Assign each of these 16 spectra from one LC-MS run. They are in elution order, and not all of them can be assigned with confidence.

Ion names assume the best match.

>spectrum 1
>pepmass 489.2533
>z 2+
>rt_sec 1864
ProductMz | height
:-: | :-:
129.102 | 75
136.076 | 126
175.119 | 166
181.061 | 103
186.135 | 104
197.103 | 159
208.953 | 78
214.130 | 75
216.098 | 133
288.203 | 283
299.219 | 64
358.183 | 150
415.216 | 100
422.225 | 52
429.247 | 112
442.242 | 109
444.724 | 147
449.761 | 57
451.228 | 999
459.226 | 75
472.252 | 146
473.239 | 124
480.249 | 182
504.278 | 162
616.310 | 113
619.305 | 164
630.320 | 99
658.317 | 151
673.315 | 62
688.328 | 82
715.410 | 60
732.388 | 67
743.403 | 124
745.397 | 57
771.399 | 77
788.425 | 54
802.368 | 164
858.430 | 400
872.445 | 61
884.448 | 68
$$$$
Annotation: nothing assigned
Candidate: not identified

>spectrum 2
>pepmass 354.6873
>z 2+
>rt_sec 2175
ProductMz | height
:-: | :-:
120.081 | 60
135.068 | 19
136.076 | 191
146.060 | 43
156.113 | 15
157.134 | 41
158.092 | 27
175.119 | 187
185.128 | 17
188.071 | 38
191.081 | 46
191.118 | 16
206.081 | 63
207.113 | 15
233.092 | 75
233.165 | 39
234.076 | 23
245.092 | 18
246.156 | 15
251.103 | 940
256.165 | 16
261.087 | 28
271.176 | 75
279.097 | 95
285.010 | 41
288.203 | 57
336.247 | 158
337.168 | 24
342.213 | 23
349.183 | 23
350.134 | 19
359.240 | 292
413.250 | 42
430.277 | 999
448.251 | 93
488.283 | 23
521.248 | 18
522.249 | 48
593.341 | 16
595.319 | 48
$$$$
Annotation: nothing assigned
Candidate: unidentified

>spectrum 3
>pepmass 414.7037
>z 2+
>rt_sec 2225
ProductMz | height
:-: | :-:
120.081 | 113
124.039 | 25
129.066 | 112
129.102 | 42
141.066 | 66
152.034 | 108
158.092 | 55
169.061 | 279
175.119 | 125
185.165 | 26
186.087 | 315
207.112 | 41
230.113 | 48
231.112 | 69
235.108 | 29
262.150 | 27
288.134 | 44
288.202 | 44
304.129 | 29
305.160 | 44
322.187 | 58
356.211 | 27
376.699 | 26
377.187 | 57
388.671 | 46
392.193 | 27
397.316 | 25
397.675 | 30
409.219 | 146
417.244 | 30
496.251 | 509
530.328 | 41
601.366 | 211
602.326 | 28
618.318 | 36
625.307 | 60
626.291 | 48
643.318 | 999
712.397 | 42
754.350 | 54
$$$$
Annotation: 643.318 is y5; 496.251 is y4; 186.087 is b2; 169.061 is b2-NH3; 409.219 is y3; 175.119 is y1; 120.081 is imm. F; 625.307 is y5-H2O; 322.187 is y2; 377.187 is y6-H2O++; 158.092 is a2; 754.350 is y6-NH3; 626.291 is y5-NH3; 305.160 is a3; 207.112 is int(FS-CO); 235.108 is int(FS); 392.193 is y3-NH3
Candidate: GQFSSFR - probable, 95%

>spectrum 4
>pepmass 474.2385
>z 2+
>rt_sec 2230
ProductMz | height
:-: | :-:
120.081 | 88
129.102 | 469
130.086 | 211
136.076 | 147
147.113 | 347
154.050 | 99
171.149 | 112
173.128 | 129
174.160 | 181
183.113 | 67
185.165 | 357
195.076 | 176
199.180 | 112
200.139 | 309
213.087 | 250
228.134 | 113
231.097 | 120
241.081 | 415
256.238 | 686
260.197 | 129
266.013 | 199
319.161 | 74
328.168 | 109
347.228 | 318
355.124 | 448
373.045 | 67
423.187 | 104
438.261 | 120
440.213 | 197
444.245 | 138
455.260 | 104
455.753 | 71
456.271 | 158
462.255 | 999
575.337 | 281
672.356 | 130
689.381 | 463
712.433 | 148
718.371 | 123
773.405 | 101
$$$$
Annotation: 462.255 is y4; 129.102 is y1-H2O; 689.381 is y6; 355.124 is b3-H2O; 241.081 is b2-H2O; 147.113 is y1; 347.228 is y3; 200.139 is int(NI-CO); 575.337 is y5; 130.086 is y1-NH3; 444.245 is y4-H2O; 672.356 is y6-NH3; 260.197 is y2; 231.097 is a2; 228.134 is int(NI)
Candidate: EENIDSLK - confident, 99%

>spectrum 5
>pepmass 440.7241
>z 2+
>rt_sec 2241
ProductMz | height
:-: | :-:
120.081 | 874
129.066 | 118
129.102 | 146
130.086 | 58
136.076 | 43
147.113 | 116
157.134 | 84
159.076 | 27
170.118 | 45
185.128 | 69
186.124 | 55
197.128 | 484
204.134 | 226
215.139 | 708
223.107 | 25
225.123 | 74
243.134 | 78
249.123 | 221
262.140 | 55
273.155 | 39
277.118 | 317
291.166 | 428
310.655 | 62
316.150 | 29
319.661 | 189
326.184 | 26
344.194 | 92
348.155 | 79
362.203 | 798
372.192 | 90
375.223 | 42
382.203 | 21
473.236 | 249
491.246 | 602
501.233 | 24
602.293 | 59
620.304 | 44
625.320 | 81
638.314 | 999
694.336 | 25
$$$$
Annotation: nothing assigned
Candidate: unidentified

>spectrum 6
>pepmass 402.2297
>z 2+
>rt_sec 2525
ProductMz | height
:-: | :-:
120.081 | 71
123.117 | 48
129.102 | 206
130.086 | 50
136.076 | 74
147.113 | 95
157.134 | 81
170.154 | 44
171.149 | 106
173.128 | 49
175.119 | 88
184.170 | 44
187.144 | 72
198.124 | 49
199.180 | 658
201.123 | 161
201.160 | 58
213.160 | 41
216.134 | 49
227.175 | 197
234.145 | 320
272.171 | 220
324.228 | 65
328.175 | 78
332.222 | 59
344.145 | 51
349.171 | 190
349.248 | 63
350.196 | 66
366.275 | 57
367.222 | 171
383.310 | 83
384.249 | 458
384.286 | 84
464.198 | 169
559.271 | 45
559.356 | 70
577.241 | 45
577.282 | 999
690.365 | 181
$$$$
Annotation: 577.282 is y5; 199.180 is a2; 234.145 is y2; 129.102 is y1-H2O; 227.175 is b2; 349.171 is y3; 690.365 is y6; 464.198 is y4; 147.113 is y1; 344.145 is int(LDD); 130.086 is y1-NH3; 216.134 is y2-H2O; 559.271 is y5-H2O
Candidate: LILDDSK - confident, 98%

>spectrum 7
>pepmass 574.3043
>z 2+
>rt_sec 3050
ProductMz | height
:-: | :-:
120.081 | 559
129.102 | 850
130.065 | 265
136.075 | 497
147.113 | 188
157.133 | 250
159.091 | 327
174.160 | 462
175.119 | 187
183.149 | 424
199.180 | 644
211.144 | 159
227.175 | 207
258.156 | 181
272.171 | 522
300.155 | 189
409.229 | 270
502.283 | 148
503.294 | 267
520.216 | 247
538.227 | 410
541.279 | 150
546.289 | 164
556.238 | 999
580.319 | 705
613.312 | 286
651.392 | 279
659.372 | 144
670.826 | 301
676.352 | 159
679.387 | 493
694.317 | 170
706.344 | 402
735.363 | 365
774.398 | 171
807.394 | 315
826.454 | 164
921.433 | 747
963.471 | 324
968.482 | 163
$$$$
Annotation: 129.102 is y1-H2O; 921.433 is y8; 199.180 is a2; 807.394 is y7; 227.175 is b2; 147.113 is y1; 676.352 is y6
Candidate: LINMEAELSK - likely, 80%

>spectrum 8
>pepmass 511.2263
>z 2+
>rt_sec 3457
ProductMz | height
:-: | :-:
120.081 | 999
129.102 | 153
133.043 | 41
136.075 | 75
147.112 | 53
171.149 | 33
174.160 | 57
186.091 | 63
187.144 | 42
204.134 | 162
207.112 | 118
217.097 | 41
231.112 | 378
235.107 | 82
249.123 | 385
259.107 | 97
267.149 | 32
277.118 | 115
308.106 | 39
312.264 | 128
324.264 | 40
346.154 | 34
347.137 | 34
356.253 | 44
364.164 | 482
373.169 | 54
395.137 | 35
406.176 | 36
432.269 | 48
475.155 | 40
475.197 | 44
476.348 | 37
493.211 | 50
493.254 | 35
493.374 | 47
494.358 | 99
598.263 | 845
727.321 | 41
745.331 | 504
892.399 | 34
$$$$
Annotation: 120.081 is imm. F; 598.263 is y5; 745.331 is y6; 364.164 is y3; 249.123 is a2; 204.134 is y2; 129.102 is y1-H2O; 207.112 is int(FS-CO); 277.118 is b2; 259.107 is b2-H2O; 235.107 is int(FS); 373.169 is y6++; 147.112 is y1; 493.211 is b4-H2O; 133.043 is imm. C(cam); 217.097 is int(FS-H2O); 727.321 is y6-H2O; 308.106 is int(FC[+57.0215]); 406.176 is b3-H2O; 395.137 is int(SFC[+57.0215]); 346.154 is y3-H2O; 347.137 is y3-NH3; 892.399 is y7
Candidate: EFFSFC[+57.0215]GK - confident, 98%

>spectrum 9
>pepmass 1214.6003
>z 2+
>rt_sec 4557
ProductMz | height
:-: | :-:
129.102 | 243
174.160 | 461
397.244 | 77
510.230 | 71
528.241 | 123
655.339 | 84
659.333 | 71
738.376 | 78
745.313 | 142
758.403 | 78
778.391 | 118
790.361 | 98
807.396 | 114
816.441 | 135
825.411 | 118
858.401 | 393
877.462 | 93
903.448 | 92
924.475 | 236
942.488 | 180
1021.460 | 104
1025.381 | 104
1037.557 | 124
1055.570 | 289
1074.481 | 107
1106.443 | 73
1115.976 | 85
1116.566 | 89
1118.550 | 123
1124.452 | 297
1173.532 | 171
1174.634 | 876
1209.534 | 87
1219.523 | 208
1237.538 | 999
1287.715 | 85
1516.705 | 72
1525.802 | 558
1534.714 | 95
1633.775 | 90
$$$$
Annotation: nothing assigned
Candidate: unidentified

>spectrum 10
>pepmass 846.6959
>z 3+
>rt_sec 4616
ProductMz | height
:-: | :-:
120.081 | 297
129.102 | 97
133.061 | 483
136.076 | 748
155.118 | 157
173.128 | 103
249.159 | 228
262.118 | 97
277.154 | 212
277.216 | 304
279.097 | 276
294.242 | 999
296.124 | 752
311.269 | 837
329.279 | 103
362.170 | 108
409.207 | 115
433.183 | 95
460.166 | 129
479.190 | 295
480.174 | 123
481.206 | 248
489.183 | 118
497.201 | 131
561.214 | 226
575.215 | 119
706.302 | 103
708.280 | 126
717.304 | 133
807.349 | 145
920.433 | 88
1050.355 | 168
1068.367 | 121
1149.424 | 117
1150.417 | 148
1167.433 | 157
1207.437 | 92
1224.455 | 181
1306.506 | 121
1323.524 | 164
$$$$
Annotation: 296.124 is y2; 136.076 is imm. Y; 133.061 is y1; 120.081 is imm. F; 279.097 is y2-NH3; 249.159 is int(LY-CO); 277.154 is int(LY); 1224.455 is b12; 1050.355 is b10-H2O; 1323.524 is b13; 1167.433 is b11; 1150.417 is b11-NH3; 1068.367 is b10; 1306.506 is b13-NH3; 1149.424 is b11-H2O; 409.207 is y3; 362.170 is int(DFV); 262.118 is b2; 433.183 is b4; 1207.437 is b12-NH3
Candidate: FNGNSDDGC[+57.0215]TVGVTSGEADFVLYN - probable, 90%

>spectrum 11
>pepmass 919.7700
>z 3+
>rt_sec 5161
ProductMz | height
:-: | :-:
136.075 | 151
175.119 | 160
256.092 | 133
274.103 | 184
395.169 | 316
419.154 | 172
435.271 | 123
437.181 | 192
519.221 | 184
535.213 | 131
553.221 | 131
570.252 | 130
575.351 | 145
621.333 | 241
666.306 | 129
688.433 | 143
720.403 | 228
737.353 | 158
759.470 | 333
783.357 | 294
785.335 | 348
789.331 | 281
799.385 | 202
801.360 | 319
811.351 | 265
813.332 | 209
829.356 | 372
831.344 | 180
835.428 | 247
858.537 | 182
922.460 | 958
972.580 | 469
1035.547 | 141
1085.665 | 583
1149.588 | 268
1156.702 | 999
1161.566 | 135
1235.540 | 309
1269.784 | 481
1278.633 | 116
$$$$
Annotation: nothing assigned
Candidate: no reliable match

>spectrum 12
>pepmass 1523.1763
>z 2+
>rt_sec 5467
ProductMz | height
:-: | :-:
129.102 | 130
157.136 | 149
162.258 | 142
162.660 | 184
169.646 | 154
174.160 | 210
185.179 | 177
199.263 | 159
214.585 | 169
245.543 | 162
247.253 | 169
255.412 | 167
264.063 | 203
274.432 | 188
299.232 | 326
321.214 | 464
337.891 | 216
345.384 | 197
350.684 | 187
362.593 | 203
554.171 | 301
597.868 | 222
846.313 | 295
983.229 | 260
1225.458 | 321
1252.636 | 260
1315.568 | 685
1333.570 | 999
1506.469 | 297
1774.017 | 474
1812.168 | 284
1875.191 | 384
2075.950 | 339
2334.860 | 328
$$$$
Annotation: nothing assigned
Candidate: unassigned

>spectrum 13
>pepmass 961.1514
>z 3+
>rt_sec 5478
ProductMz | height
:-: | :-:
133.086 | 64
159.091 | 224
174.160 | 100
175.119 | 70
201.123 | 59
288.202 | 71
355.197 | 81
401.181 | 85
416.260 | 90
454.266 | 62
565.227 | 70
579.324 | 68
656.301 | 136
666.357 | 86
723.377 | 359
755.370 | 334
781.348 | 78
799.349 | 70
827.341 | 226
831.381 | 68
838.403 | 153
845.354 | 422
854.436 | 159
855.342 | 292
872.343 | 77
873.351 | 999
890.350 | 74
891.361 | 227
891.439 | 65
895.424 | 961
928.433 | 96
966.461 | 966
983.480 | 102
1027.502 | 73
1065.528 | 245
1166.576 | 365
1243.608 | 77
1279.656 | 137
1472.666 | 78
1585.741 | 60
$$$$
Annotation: nothing assigned
Candidate: none found

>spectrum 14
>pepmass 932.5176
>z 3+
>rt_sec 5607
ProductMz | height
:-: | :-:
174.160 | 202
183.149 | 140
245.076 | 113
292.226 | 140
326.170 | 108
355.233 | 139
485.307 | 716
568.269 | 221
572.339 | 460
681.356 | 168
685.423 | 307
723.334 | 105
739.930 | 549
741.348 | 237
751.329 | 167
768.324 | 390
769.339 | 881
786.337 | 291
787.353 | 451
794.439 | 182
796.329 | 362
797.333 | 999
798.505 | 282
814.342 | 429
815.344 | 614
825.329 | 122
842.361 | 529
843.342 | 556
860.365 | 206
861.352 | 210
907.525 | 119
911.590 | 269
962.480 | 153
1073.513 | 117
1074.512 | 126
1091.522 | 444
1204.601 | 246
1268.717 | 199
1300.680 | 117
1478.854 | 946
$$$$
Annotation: 1478.854 is y13; 485.307 is y4; 739.930 is y13++; 572.339 is y5; 1091.522 is b9; 685.423 is y6; 798.505 is y7; 911.590 is y8; 1204.601 is b10; 568.269 is int(PIDNQ); 1268.717 is y11; 681.356 is int(PIDNQL); 962.480 is b8; 355.233 is b3; 1074.512 is b9-H2O M+1; 1073.513 is b9-H2O; 326.170 is int(PID)
Candidate: QLIESIYDELIPIDNQLILSPLQK - probable, 90%

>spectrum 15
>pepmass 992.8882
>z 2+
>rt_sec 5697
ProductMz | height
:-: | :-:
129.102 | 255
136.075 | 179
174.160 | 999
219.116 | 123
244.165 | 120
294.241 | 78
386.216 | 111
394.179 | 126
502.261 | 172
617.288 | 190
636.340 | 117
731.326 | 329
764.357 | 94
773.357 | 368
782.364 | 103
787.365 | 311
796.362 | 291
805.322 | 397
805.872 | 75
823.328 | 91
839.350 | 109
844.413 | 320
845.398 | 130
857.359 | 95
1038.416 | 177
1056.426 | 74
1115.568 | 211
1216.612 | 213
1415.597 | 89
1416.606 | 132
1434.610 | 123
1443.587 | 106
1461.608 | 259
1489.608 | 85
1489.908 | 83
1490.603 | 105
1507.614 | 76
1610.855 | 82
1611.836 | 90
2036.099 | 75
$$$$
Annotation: nothing assigned
Candidate: no confident match

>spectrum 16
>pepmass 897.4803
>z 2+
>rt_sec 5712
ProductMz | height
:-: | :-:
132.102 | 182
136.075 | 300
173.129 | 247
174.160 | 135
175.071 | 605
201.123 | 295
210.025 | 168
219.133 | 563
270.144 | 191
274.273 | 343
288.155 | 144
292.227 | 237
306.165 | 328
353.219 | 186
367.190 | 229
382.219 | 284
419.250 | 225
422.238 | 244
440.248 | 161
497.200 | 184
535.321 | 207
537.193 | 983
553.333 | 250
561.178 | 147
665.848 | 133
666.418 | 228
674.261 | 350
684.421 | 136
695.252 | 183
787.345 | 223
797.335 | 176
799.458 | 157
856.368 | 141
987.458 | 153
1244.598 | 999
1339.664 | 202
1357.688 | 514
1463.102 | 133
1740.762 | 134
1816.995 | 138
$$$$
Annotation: nothing assigned
Candidate: no reliable match

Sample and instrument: Species: Candida albicans. The protein sample was treated with trypsin for digestion. Source instrument: Q Exactive HF.